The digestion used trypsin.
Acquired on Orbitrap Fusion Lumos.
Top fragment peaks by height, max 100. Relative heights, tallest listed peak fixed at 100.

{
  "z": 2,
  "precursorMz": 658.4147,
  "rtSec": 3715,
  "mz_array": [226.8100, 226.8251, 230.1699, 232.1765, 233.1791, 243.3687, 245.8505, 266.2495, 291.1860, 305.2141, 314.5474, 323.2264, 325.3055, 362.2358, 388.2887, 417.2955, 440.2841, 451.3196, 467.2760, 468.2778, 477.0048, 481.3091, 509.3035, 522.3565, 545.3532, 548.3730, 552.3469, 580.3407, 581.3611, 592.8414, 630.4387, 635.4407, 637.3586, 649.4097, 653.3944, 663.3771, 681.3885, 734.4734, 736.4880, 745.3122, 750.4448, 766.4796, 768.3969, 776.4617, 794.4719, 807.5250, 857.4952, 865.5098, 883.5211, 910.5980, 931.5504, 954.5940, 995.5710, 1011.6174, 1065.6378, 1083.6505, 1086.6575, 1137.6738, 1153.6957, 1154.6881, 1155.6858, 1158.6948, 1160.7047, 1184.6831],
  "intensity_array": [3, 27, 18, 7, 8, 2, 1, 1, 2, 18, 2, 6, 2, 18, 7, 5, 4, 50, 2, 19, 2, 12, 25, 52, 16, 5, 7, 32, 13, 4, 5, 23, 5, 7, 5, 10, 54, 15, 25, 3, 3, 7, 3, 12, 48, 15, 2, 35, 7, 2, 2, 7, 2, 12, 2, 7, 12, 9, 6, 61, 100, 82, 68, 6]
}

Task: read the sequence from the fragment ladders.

Given a precursor m/z of 658.4147 and a charge of 2+, the neutral mass equals 1314.815 Da.

y ions, from the C-terminus, starting at water plus a proton (19.018):
y1 451.3196: +432.3018 = K(+304.21)
y2 522.3565: +71.0369 = A
y3 635.4407: +113.0842 = L/I
y4 736.4880: +101.0473 = T
y5 807.5250: +71.0370 = A
y6 954.5940: +147.0690 = F
Delta (MH+ - last y): 361.23 = G with the terminal +304.21

Take a proton (1.007) as the start and read the b series from the N-terminus:
b1 362.2358: +361.2285 = G with the terminal +304.21
b2 509.3035: +147.0677 = F
b3 580.3407: +71.0372 = A
b4 681.3885: +101.0478 = T
b5 794.4719: +113.0834 = L/I
b6 865.5098: +71.0379 = A
Step from the last b ion to MH+ less water: 432.30 = K(+304.21)

(+304.21)-GFATIAK(+304.21) matches; calculated mass 1314.816 Da. The ladders do not distinguish L from I.

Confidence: almost certain, 99%
Peaks accounted for:
tag ion 305.2141
b1 362.2358
y1 451.3196
a2 481.3091
b2 509.3035
y2 522.3565
a3 552.3469
b3 580.3407
y3 635.4407
p-18(2+) 649.4097
a4 653.3944
b4-18 663.3771
b4 681.3885
y4 736.4880
a5 766.4796
b5-18 776.4617
b5 794.4719
y5 807.5250
b6 865.5098
y6 954.5940